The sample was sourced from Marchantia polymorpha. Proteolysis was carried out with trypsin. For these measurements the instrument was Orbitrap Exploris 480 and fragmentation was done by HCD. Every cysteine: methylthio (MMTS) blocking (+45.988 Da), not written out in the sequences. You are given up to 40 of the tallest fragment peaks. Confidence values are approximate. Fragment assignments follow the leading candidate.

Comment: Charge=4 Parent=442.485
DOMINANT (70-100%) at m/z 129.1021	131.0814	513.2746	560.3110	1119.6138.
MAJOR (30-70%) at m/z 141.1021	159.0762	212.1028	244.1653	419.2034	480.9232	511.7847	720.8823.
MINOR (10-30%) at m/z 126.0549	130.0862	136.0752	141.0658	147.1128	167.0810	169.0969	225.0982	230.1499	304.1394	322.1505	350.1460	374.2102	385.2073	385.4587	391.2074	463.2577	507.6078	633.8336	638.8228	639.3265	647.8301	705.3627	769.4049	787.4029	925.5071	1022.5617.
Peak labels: 147.1128 [y1], 244.1653 [y2], 925.5071 [y8], 463.2577 [y8^2], 1022.5617 [y9], 511.7847 [y9^2], 1119.6138 [y10], 560.3110 [y10^2], 720.8823 [y13^2], 480.9232 [y13^3], 769.4049 [y14^2], 513.2746 [y14^3], 385.2073 [y14^4], 159.0762 [b2], 129.1021 [y1-H2O], 130.0862 [y1-NH3], 141.0658 [b2-H2O], 212.1028 [b3-H2O], 638.8228 [b13-NH3^2], 131.0814 [a2], 141.1021 [internal AP-CO], 169.0969 [internal AP], 225.0982 [internal SH], 304.1394 [internal PSH-H2O], 322.1505 [internal PSH], 419.2034 [internal PPSH], 385.4587 [y14^4 iso1], 639.3265 [b13-NH3^2 iso1]
Leading candidate: ASAPPSHPPPTRPETPK
Posterior probability: 0.99
Competing matches: none found
Monoisotopic mass: 1765.9111 Da; Matched intensity: 85%; Bond coverage: 8 of 16; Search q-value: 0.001; Organism: Marchantia polymorpha; Measured neutral mass: 1765.911 Da